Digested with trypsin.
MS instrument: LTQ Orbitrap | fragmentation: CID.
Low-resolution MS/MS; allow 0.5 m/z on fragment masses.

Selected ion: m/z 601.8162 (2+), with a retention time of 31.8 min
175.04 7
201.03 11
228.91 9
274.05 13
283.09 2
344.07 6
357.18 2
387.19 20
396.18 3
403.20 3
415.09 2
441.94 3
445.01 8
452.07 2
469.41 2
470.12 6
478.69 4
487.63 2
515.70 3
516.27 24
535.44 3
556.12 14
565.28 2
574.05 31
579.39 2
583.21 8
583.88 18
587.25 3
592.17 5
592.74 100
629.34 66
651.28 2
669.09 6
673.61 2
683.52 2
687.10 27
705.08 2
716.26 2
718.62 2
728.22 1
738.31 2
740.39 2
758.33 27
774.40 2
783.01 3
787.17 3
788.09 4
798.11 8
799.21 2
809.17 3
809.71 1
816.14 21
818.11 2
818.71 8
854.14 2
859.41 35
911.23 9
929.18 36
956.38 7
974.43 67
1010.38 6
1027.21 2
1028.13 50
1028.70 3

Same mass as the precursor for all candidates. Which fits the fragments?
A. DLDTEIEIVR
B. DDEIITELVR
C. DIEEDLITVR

Candidate A. The number of matched b and y ions is 17 for A, 8 for B and 8 for C.

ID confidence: almost certain
Annotated peaks:
- y1, 175.04
- a2, 201.03
- b2, 228.91
- y2, 274.05
- b3, 344.07
- y3, 387.19
- b4, 445.01
- y4, 516.27
- b5-H2O, 556.12
- b5, 574.05
- p-H2O^2, 592.74
- y5, 629.34
- b6-H2O, 669.09
- b6, 687.10
- y6, 758.33
- b7-H2O, 798.11
- b7-H2O+i, 799.21
- b7, 816.14
- y7, 859.41
- b8-H2O, 911.23
- b8, 929.18
- y8-H2O, 956.38
- y8, 974.43
- b9-H2O, 1010.38
- b9, 1028.13